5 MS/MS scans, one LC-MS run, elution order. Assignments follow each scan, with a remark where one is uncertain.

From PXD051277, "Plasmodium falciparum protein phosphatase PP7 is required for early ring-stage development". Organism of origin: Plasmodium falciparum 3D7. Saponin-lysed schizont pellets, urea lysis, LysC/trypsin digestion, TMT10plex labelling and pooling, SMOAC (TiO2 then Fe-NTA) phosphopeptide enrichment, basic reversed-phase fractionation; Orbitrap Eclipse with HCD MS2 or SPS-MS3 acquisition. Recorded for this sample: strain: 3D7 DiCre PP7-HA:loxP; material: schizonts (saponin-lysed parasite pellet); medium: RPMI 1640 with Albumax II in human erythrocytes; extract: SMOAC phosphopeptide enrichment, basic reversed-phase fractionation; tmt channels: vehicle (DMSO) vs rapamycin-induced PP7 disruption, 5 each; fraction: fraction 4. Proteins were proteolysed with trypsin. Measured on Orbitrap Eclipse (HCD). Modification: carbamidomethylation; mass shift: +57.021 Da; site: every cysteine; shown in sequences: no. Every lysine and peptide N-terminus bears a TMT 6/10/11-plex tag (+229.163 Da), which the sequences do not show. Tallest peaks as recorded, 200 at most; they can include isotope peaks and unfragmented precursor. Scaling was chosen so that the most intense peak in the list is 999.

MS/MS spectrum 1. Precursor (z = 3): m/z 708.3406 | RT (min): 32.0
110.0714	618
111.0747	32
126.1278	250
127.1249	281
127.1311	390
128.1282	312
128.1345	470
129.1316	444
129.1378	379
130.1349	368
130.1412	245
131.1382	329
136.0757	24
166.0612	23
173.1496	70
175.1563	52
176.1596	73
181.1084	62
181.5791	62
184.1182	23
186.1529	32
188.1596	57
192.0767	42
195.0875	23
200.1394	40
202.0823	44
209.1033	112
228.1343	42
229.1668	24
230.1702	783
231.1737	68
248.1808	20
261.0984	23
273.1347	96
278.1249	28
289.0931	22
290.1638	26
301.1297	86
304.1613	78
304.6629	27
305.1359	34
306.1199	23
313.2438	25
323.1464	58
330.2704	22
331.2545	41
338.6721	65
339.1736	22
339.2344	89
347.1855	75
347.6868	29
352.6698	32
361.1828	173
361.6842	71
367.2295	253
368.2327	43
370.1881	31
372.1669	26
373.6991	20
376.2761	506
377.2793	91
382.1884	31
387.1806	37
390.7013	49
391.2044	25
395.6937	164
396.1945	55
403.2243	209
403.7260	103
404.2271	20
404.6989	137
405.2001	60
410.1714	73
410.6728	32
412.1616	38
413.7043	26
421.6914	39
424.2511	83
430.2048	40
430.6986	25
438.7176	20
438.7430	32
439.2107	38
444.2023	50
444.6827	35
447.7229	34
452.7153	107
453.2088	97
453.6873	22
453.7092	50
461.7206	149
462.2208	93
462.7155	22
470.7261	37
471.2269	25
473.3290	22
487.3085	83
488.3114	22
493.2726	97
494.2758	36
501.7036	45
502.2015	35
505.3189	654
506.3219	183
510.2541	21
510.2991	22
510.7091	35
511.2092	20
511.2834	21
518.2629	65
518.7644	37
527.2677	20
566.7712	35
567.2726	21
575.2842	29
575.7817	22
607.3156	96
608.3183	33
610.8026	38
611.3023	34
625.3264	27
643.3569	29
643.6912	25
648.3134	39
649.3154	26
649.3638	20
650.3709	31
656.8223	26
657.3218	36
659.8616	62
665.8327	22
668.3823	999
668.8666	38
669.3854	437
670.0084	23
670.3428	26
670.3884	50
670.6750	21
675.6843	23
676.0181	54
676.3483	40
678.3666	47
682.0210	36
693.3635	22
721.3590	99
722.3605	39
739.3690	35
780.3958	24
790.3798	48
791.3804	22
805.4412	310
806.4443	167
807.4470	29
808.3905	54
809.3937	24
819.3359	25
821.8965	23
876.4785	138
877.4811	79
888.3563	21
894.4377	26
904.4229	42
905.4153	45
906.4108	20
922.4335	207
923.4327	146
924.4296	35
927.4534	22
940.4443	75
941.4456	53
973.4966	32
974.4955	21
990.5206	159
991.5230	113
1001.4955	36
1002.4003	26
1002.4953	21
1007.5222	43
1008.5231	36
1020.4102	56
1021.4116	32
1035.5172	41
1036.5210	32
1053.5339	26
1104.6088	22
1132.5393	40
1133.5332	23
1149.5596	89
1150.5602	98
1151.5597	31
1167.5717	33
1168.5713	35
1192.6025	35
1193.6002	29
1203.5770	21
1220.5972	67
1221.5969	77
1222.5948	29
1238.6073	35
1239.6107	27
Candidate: HGS(ph)NNSNINAHYEK
Confidence: 0.65
Close rivals: HGSNNS(ph)NINAHYEK [0.35]
Peak identities under the best match: 376.2761 is y1; 505.3189 is y2; 668.3823 is y3; 805.4412 is y4; 403.2243 is y4++; 876.4785 is y5; 438.7430 is y5++; 990.5206 is y6; 367.2295 is b1; 184.1182 is b1++; 424.2511 is b2; 819.3359 is b5; 410.1714 is b5++; 453.6873 is b6++; 1020.4102 is b7; 510.7091 is b7++; 487.3085 is y2-H2O; 650.3709 is y3-H2O; 973.4966 is y6-NH3; 493.2726 is b3-H3PO4; 607.3156 is b4-H3PO4; 304.1613 is b4-H3PO4++; 721.3590 is b5-H3PO4; 361.1828 is b5-H3PO4++; 808.3905 is b6-H3PO4; 888.3563 is b6-H2O; 404.6989 is b6-H3PO4++; 444.6827 is b6-H2O++; 922.4335 is b7-H3PO4; 1002.4003 is b7-H2O; 461.7206 is b7-H3PO4++; 501.7036 is b7-H2O++; 1035.5172 is b8-H3PO4; 518.2629 is b8-H3PO4++; 1149.5596 is b9-H3PO4; 575.2842 is b9-H3PO4++; 1220.5972 is b10-H3PO4; 610.8026 is b10-H3PO4++; 339.2344 is a1; 675.6843 is parent-H3PO4+++; 181.1084 is internal AH-CO; 200.1394 is internal NI-CO; 202.0823 is internal NS; 209.1033 is internal AH; 228.1343 is internal NI; 273.1347 is internal HY-CO; 301.1297 is internal HY; 323.1464 is internal NAH; 372.1669 is internal AHY; 110.0714 is imm H; 136.0757 is imm Y; 230.1702 is tag ion; 126.1278 is reporter; 127.1249 is reporter; 127.1311 is reporter; 128.1282 is reporter; 128.1345 is reporter; 129.1316 is reporter; 129.1378 is reporter; 130.1349 is reporter; 130.1412 is reporter; 131.1382 is reporter; 111.0747 is imm H iso1; 231.1737 is tag ion iso1; 304.6629 is b4-H3PO4++ iso1; 361.6842 is b5-H3PO4++ iso1; 368.2327 is b1 iso1; 377.2793 is y1 iso1; 403.7260 is y4++ iso1; 404.2271 is y4++ iso2; 405.2001 is b6-H3PO4++ iso1; 410.6728 is b5++ iso1; 462.2208 is b7-H3PO4++ iso1; 488.3114 is y2-H2O iso1; 494.2758 is b3-H3PO4 iso1; 502.2015 is b7-H2O++ iso1; 506.3219 is y2 iso1; 511.2092 is b7++ iso1; 518.7644 is b8-H3PO4++ iso1; 575.7817 is b9-H3PO4++ iso1; 608.3183 is b4-H3PO4 iso1; 611.3023 is b10-H3PO4++ iso1; 669.3854 is y3 iso1; 670.3884 is y3 iso2; 676.0181 is parent-H3PO4+++ iso1; 676.3483 is parent-H3PO4+++ iso2; 722.3605 is b5-H3PO4 iso1; 806.4443 is y4 iso1; 807.4470 is y4 iso2; 809.3937 is b6-H3PO4 iso1; 877.4811 is y5 iso1; 923.4327 is b7-H3PO4 iso1; 924.4296 is b7-H3PO4 iso2; 974.4955 is y6-NH3 iso1; 991.5230 is y6 iso1; 1021.4116 is b7 iso1; 1036.5210 is b8-H3PO4 iso1; 1150.5602 is b9-H3PO4 iso1; 1151.5597 is b9-H3PO4 iso2; 1221.5969 is b10-H3PO4 iso1; 1222.5948 is b10-H3PO4 iso2

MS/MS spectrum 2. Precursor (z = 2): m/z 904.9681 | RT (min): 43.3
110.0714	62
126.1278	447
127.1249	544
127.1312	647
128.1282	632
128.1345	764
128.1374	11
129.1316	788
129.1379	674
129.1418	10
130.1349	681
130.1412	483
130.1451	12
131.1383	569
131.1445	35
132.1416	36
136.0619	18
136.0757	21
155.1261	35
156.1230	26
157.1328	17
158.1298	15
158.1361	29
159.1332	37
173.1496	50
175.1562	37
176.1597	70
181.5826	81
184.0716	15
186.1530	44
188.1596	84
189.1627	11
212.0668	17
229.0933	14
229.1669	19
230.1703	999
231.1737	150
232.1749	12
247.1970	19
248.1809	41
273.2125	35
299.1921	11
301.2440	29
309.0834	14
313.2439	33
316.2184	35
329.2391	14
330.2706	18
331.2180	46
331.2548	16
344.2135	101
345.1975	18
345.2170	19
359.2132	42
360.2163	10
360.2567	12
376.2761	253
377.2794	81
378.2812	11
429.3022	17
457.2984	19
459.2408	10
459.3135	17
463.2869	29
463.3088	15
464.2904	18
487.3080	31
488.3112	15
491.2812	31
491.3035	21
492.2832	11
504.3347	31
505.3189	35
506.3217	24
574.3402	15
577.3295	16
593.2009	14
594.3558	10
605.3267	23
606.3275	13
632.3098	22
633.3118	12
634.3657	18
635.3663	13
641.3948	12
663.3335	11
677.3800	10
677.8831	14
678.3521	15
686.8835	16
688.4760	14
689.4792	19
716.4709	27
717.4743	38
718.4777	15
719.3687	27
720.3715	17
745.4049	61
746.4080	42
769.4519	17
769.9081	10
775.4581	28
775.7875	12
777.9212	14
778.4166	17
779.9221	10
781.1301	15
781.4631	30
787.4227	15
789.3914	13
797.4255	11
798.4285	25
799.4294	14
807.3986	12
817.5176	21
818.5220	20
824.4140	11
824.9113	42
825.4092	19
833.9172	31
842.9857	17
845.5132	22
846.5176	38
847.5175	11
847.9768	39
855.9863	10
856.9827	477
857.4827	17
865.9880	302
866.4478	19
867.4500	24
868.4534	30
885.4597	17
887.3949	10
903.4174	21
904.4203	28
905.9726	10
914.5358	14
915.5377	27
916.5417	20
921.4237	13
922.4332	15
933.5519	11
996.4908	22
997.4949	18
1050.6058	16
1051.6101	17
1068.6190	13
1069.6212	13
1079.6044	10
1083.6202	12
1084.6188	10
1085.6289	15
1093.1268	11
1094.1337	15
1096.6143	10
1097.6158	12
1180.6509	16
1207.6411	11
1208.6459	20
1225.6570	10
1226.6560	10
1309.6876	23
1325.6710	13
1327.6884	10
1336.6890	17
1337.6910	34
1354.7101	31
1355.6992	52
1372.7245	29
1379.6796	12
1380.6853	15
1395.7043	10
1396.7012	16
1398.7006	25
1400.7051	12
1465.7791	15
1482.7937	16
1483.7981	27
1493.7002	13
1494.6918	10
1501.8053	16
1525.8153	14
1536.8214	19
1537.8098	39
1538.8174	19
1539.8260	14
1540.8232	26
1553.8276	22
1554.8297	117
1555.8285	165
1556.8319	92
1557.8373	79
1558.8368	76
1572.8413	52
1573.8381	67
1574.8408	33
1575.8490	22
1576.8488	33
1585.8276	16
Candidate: EKES(ph)YEEK
Confidence: 0.80
Close rivals: EKESY(ph)EEK [0.10]
Peak identities under the best match: 376.2761 is y1; 505.3189 is y2; 634.3657 is y3; 797.4255 is y4; 359.2132 is b1; 716.4709 is b2; 845.5132 is b3; 487.3080 is y2-H2O; 866.4478 is y5-H3PO4; 914.5358 is b4-H3PO4; 331.2180 is a1; 688.4760 is a2; 817.5176 is a3; 855.9863 is parent-H3PO4++; 136.0757 is imm Y; 230.1703 is tag ion; 126.1278 is reporter; 127.1249 is reporter; 127.1312 is reporter; 128.1282 is reporter; 128.1345 is reporter; 128.1374 is reporter; 129.1316 is reporter; 129.1379 is reporter; 129.1418 is reporter; 130.1349 is reporter; 130.1412 is reporter; 130.1451 is reporter; 131.1383 is reporter; 131.1445 is reporter; 132.1416 is reporter iso1; 231.1737 is tag ion iso1; 232.1749 is tag ion iso2; 360.2163 is b1 iso1; 377.2794 is y1 iso1; 378.2812 is y1 iso2; 488.3112 is y2-H2O iso1; 506.3217 is y2 iso1; 635.3663 is y3 iso1; 818.5220 is a3 iso1

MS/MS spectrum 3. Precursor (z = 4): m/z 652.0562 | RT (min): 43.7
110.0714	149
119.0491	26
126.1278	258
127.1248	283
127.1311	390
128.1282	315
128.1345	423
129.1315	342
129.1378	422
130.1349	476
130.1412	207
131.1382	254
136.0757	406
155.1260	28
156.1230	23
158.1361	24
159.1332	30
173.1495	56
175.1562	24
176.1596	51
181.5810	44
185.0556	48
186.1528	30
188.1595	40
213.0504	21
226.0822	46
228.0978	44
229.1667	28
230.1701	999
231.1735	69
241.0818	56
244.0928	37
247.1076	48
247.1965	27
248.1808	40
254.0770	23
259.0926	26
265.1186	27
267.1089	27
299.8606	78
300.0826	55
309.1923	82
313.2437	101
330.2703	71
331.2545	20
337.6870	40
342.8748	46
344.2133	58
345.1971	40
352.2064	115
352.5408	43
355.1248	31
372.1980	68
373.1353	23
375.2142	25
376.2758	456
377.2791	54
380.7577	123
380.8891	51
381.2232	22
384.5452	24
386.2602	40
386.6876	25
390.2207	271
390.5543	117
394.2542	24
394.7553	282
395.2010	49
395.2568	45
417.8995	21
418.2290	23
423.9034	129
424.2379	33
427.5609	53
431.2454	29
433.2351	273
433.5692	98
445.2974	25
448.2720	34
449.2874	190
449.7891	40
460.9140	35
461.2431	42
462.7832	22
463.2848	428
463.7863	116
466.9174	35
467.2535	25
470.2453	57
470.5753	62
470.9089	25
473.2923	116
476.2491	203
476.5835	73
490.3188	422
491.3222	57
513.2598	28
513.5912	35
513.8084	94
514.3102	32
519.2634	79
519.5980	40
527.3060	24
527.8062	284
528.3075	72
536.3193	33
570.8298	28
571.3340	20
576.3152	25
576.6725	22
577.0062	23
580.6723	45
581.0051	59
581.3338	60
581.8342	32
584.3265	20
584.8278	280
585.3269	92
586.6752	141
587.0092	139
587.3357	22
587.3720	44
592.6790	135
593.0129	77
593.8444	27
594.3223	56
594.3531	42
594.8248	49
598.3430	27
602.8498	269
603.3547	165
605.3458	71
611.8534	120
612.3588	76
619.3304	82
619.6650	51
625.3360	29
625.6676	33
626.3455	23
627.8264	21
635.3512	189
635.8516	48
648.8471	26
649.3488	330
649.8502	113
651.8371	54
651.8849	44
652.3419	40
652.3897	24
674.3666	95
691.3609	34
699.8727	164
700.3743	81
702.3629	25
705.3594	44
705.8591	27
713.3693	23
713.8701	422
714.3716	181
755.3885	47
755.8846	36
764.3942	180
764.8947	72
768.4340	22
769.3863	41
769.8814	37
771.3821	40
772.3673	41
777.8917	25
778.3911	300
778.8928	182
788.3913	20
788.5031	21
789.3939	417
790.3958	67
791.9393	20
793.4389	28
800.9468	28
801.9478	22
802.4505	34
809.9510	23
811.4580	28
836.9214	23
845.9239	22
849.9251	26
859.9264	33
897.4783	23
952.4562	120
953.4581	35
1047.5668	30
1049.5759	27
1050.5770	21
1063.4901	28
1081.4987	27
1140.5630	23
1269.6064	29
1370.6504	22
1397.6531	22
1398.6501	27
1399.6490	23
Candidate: NSKHENEEEYDS(ph)DNK
Confidence: 0.99
Close rivals: -
Error: +0.3 ppm | Explained intensity: 66%
Peak identities: 376.2758 is y1; 490.3188 is y2; 605.3458 is y3; 344.2133 is b1; 431.2454 is b2; 788.5031 is b3; 394.7553 is b3++; 463.2848 is b4++; 309.1923 is b4+++; 527.8062 is b5++; 352.2064 is b5+++; 584.8278 is b6++; 390.2207 is b6+++; 649.3488 is b7++; 433.2351 is b7+++; 713.8701 is b8++; 476.2491 is b8+++; 778.3911 is b9++; 519.2634 is b9+++; 859.9264 is b10++; 473.2923 is y2-NH3; 587.3357 is y3-H2O; 674.3666 is y4-H3PO4; 337.6870 is y4-H3PO4++; 789.3939 is y5-H3PO4; 395.2010 is y5-H3PO4++; 952.4562 is y6-H3PO4; 1081.4987 is y7-H3PO4; 576.3152 is b6-NH3++; 705.3594 is b8-NH3++; 769.3863 is b9-H2O++; 226.0822 is internal EN-H2O; 241.0818 is internal EE-H2O; 244.0928 is internal EN; 259.0926 is internal EE; 267.1089 is internal HE; 355.1248 is internal ENE-H2O; 373.1353 is internal ENE; 445.2974 is internal SK; 110.0714 is imm H; 136.0757 is imm Y; 230.1701 is tag ion; 126.1278 is reporter; 127.1248 is reporter; 127.1311 is reporter; 128.1282 is reporter; 128.1345 is reporter; 129.1315 is reporter; 129.1378 is reporter; 130.1349 is reporter; 130.1412 is reporter; 131.1382 is reporter; 231.1735 is tag ion iso1; 352.5408 is b5+++ iso1; 377.2791 is y1 iso1; 390.5543 is b6+++ iso1; 395.2568 is b3++ iso1; 433.5692 is b7+++ iso1; 463.7863 is b4++ iso1; 476.5835 is b8+++ iso1; 491.3222 is y2 iso1; 519.5980 is b9+++ iso1; 528.3075 is b5++ iso1; 585.3269 is b6++ iso1; 649.8502 is b7++ iso1; 705.8591 is b8-NH3++ iso1; 714.3716 is b8++ iso1; 769.8814 is b9-H2O++ iso1; 778.8928 is b9++ iso1; 790.3958 is y5-H3PO4 iso1; 953.4581 is y6-H3PO4 iso1

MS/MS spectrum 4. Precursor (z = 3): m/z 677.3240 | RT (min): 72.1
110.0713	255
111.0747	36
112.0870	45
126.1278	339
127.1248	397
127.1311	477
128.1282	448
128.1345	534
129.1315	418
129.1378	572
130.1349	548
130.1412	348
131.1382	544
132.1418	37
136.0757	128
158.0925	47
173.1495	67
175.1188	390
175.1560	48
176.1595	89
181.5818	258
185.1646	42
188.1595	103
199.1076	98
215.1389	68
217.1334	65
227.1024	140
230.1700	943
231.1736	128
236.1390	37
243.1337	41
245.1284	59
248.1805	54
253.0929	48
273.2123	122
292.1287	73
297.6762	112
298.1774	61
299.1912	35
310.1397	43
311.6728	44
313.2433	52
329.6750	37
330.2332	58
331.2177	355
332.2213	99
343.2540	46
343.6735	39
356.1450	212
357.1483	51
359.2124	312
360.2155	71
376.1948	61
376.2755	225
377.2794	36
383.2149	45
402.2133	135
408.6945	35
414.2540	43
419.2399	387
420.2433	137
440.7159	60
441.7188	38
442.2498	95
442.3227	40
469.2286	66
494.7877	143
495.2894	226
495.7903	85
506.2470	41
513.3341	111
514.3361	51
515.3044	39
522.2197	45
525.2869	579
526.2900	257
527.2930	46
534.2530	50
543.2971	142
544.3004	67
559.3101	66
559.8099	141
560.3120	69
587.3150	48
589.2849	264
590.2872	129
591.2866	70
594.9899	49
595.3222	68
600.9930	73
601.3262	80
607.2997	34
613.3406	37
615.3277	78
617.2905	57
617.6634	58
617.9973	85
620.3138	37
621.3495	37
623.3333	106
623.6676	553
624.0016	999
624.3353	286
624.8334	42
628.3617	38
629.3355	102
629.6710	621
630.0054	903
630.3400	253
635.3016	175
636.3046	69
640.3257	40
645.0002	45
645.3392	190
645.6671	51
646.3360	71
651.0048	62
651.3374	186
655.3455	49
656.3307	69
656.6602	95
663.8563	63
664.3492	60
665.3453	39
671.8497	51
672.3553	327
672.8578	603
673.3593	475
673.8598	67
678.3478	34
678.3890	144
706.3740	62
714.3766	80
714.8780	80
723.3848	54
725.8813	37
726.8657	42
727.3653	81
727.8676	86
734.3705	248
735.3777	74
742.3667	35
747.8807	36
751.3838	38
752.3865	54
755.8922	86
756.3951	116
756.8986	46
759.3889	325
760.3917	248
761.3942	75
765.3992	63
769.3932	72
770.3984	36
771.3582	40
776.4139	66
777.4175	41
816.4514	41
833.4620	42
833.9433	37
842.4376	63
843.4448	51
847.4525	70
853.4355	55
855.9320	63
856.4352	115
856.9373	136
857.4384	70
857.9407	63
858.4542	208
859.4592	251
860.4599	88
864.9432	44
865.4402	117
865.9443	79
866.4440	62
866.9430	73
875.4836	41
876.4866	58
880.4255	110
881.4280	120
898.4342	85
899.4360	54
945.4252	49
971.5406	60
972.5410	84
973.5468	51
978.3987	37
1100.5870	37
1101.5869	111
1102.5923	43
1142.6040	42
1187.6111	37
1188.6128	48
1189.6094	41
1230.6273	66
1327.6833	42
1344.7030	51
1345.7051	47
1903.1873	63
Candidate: EM(ox)T(ph)PEEIVNSRPFR
Confidence: 0.99
Close rivals: -
Error: -2.0 ppm | Explained intensity: 39%
Peak identities: 175.1188 is y1; 419.2399 is y3; 776.4139 is y6; 875.4836 is y7; 494.7877 is y8++; 559.3101 is y9++; 672.3553 is y11++; 359.2124 is b1; 506.2470 is b2; 158.0925 is y1-NH3; 402.2133 is y3-NH3; 759.3889 is y6-NH3; 858.4542 is y7-NH3; 971.5406 is y8-NH3; 1100.5870 is y9-NH3; 442.2498 is b2-CH4SO; 589.2849 is b3-H3PO4; 978.3987 is b6-CH4SO; 331.2177 is a1; 356.1450 is internal PEE; 469.2286 is internal PEEI; 112.0870 is imm R-NH3; 230.1700 is tag ion; 126.1278 is reporter; 127.1248 is reporter; 127.1311 is reporter; 128.1282 is reporter; 128.1345 is reporter; 129.1315 is reporter; 129.1378 is reporter; 130.1349 is reporter; 130.1412 is reporter; 131.1382 is reporter; 132.1418 is reporter iso1; 231.1736 is tag ion iso1; 332.2213 is a1 iso1; 357.1483 is internal PEE iso1; 360.2155 is b1 iso1; 420.2433 is y3 iso1; 590.2872 is b3-H3PO4 iso1; 591.2866 is b3-H3PO4 iso2; 760.3917 is y6-NH3 iso1; 761.3942 is y6-NH3 iso2; 777.4175 is y6 iso1

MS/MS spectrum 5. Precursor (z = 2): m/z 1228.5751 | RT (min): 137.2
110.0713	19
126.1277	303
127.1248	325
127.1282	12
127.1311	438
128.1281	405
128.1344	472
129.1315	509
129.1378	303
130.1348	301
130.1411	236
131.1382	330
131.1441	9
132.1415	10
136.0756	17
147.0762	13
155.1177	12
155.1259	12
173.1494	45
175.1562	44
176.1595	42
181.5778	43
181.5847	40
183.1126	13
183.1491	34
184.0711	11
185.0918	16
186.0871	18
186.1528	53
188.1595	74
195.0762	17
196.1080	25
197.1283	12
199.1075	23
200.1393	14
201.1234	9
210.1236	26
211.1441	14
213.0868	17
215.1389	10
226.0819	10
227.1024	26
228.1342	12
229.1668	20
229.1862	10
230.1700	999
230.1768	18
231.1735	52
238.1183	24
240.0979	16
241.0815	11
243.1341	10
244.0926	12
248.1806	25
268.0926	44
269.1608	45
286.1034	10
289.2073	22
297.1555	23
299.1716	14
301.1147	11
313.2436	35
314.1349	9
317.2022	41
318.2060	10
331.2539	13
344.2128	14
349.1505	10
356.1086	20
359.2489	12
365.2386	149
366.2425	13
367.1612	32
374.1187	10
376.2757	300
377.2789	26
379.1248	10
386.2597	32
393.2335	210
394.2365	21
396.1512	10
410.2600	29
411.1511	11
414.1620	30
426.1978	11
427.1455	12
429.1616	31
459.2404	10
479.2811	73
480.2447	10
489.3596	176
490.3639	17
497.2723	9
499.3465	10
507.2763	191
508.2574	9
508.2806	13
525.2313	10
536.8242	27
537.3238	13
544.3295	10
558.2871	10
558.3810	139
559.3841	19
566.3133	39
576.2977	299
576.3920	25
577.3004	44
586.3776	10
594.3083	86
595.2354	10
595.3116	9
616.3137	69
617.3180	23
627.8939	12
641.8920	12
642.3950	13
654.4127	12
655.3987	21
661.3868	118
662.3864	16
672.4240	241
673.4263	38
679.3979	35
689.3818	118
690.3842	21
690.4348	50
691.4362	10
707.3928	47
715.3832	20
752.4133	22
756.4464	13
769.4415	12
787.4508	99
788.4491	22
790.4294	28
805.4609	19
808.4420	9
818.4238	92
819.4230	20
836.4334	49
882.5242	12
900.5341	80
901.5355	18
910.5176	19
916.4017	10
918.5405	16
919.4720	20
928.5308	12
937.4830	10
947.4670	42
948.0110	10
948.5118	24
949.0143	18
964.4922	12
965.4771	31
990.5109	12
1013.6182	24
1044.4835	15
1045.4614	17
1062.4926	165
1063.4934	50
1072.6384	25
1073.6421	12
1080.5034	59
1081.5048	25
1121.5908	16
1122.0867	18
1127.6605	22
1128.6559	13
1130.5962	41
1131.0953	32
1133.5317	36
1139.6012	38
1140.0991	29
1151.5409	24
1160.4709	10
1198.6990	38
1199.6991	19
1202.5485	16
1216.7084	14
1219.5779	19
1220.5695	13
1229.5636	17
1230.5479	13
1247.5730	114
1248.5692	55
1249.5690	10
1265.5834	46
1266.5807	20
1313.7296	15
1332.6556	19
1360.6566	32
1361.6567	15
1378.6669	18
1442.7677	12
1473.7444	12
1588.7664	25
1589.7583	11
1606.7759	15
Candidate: YNS(ph)IEEDANILDNS(ph)LK
Confidence: 0.99
Close rivals: -
Error: +1.2 ppm | Explained intensity: 73%
Peak identities: 376.2757 is y1; 489.3596 is y2; 393.2335 is b1; 507.2763 is b2; 916.4017 is b5; 1160.4709 is b7; 359.2489 is y1-NH3; 558.3810 is y3-H3PO4; 672.4240 is y4-H3PO4; 787.4508 is y5-H3PO4; 900.5341 is y6-H3PO4; 1013.6182 is y7-H3PO4; 1127.6605 is y8-H3PO4; 1198.6990 is y9-H3PO4; 1313.7296 is y10-H3PO4; 1442.7677 is y11-H3PO4; 576.2977 is b3-H3PO4; 689.3818 is b4-H3PO4; 818.4238 is b5-H3PO4; 947.4670 is b6-H3PO4; 1062.4926 is b7-H3PO4; 1133.5317 is b8-H3PO4; 1247.5730 is b9-H3PO4; 1360.6566 is b10-H3PO4; 1473.7444 is b11-H3PO4; 1588.7664 is b12-H3PO4; 365.2386 is a1; 479.2811 is a2; 1219.5779 is parent-H2O++; 186.0871 is internal AN; 200.1393 is internal NI-CO; 215.1389 is internal IE-CO; 228.1342 is internal NI; 243.1341 is internal IE; 299.1716 is internal ANI; 301.1147 is internal DAN; 356.1086 is internal EED-H2O; 374.1187 is internal EED; 136.0756 is imm Y; 230.1700 is tag ion; 126.1277 is reporter; 127.1248 is reporter; 127.1282 is reporter; 127.1311 is reporter; 128.1281 is reporter; 128.1344 is reporter; 129.1315 is reporter; 129.1378 is reporter; 130.1348 is reporter; 130.1411 is reporter; 131.1382 is reporter; 131.1441 is reporter; 132.1415 is reporter iso1; 231.1735 is tag ion iso1; 366.2425 is a1 iso1; 377.2789 is y1 iso1; 394.2365 is b1 iso1; 490.3639 is y2 iso1; 508.2806 is b2 iso1; 559.3841 is y3-H3PO4 iso1; 577.3004 is b3-H3PO4 iso1; 673.4263 is y4-H3PO4 iso1; 690.3842 is b4-H3PO4 iso1; 788.4491 is y5-H3PO4 iso1; 819.4230 is b5-H3PO4 iso1; 901.5355 is y6-H3PO4 iso1; 1063.4934 is b7-H3PO4 iso1; 1128.6559 is y8-H3PO4 iso1; 1199.6991 is y9-H3PO4 iso1; 1248.5692 is b9-H3PO4 iso1; 1249.5690 is b9-H3PO4 iso2; 1361.6567 is b10-H3PO4 iso1; 1589.7583 is b12-H3PO4 iso1